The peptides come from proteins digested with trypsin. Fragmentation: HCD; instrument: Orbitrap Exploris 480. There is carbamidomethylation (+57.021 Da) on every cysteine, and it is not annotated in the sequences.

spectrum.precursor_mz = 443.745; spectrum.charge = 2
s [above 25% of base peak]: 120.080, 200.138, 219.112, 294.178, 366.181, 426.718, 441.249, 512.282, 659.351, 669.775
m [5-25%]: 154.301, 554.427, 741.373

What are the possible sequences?
NLFAFFK, high

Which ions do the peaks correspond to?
[(120.080, "imm. F"), (200.138, "a2"), (219.112, "internal FA"), (294.178, "y2"), (366.181, "internal FAF"), (441.249, "y3"), (512.282, "y4"), (659.351, "y5")]

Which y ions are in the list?
y2, y3, y4 and y5.